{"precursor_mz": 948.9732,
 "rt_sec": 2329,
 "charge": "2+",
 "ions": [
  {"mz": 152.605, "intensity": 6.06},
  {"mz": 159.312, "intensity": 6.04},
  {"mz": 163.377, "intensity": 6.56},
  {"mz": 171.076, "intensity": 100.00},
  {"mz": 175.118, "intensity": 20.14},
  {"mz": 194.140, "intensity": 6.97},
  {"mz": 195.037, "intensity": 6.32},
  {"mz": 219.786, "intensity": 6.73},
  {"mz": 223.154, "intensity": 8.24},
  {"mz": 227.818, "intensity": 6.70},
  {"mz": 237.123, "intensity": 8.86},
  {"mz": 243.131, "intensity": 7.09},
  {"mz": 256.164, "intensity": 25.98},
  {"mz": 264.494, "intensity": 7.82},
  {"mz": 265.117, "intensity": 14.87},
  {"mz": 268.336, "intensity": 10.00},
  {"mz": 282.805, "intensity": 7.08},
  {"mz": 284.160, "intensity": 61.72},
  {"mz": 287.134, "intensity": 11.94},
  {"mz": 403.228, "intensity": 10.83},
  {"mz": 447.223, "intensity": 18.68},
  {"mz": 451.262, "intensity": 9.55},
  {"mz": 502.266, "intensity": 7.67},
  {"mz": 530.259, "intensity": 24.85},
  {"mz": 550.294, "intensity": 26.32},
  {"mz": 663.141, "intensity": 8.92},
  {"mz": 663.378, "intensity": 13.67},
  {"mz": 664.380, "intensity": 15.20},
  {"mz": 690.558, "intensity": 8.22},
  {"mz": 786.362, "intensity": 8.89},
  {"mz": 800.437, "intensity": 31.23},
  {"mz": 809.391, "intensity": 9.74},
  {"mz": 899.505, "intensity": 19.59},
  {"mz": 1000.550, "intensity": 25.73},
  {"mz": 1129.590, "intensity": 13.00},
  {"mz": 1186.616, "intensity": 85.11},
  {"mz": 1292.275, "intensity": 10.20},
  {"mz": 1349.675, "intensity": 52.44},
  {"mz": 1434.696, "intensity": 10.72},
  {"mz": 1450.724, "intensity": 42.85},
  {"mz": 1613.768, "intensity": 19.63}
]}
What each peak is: 175.118 is y1 +R; 403.228 is y3 +VE; 550.294 is y4 +F; 663.378 is y5 +I; 800.437 is y6 +H; 899.505 is y7 +V; 1000.550 is y8 +T; 1129.590 is y9 +E; 1186.616 is y10 +G; 1349.675 is y11 +Y; 1450.724 is y12 +T; 171.076 is b2 +[Delta:H(2)C(2)]-SG; 284.160 is b3 +I; 447.223 is b4 +Y; 287.134 is y2-NH3; 530.259 is b5-H2O; 256.164 is a3; 237.123 is internal YT-CO; 265.117 is internal YT; 451.262 is internal TVHI
Candidate sequences:
1. [Delta:H(2)C(2)]-SGIYTYGETVHIFVER (highly likely)
Precursor error: -5.2 ppm
Precursor neutral mass: 1895.932 Da

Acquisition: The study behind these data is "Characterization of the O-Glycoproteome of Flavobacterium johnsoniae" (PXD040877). Species sampled: Flavobacterium johnsoniae UW101. Experimental condition: strain: UW101; material: soluble fraction; extract: SDS-PAGE gel bands, trypsin digest. The peptides come from proteins digested with trypsin. Instrument: Orbitrap Fusion Lumos.